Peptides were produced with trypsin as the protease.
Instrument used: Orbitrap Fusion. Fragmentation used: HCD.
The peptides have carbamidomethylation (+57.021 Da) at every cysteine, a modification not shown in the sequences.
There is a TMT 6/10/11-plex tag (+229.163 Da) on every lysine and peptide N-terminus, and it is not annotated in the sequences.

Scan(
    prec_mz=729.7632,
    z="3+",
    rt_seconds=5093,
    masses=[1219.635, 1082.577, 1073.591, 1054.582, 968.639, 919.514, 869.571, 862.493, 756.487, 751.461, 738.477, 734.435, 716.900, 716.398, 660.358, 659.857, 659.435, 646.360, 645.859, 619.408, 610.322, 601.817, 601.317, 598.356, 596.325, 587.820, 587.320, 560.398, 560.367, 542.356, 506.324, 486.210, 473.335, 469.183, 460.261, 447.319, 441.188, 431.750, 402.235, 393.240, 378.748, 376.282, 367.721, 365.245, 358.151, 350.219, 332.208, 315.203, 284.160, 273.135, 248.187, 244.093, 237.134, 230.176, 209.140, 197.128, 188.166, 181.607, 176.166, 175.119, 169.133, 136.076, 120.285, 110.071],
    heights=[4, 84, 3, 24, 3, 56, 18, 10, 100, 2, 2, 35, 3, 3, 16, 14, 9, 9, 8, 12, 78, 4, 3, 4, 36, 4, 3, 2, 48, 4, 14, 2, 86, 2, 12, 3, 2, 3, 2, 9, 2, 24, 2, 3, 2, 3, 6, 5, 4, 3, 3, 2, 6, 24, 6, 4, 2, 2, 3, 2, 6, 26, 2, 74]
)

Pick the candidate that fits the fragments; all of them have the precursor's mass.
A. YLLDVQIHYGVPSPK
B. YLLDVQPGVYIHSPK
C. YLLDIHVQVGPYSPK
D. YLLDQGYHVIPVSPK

Answer: D, YLLDQGYHVIPVSPK.

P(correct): 0.99
Fragment assignments:
y5: 756.487
y2: 473.335
b7: 1082.577
b8^2: 610.322
immonium H: 110.071
b6: 919.514
y3: 560.367
b4: 734.435
immonium Y: 136.076
a7: 1054.582
y1: 376.282
y6: 869.571
b9^2 iso1: 660.358
b9^2: 659.857
b2: 506.324
b3: 619.408
b5: 862.493
b1: 393.240
y4: 659.435
internal-HV-CO: 209.140
internal-HV: 237.134
internal-PV-CO: 169.133
y3-H2O: 542.356
b8: 1219.635
internal-PVS: 284.160
b8-NH3^2: 601.817
internal-PV: 197.128
b10^2 iso1: 716.900
y7: 968.639
a1: 365.245
b10^2: 716.398
internal-HVI: 350.219
b8-H2O^2: 601.317
y5^2: 378.748
y5-H2O: 738.477
internal-QGYH: 486.210
internal-DQ: 244.093
internal-GYH: 358.151